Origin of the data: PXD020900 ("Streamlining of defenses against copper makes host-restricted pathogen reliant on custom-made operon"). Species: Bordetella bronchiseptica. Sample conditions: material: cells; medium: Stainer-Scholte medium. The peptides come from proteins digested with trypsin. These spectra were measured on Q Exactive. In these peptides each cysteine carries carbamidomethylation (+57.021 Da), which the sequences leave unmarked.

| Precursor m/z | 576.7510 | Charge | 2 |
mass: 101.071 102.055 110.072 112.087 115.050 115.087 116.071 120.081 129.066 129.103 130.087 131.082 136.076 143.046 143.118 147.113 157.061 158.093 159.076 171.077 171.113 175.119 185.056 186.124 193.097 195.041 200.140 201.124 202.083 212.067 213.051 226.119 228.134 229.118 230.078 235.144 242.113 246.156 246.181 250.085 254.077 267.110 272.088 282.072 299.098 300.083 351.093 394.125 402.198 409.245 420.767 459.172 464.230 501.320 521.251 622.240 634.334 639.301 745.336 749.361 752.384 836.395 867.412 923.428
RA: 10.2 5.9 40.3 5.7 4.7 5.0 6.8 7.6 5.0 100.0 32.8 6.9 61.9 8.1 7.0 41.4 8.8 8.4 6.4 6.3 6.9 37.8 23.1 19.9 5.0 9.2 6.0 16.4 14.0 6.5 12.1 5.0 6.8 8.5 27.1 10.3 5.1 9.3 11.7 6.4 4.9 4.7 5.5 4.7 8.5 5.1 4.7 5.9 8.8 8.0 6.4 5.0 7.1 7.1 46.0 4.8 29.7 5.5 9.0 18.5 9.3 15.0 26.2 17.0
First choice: DNSSDLGGTMR
Chance of being right: 99%
Theoretical neutral mass: 1151.4877 Da | Error: -0.2 ppm | Share of listed intensity explained: 30% | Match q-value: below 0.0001 | Source protein: CTP synthase (pyrG, Q7WD72) | Protein's organism: Bordetella bronchiseptica | Stretches of unproven order: D1-N2, G8-M10
Fragment assignments:
112.087	imm(R-NH3)
158.093	y1-NH3
175.119	y1
202.083	a2
212.067	b2-H2O
213.051	b2-NH3
228.134	internal LGG
230.078	b2
299.098	b3-H2O
300.083	b3-NH3
464.230	y4
521.251	y5
634.334	y6
749.361	y7
836.395	y8
923.428	y9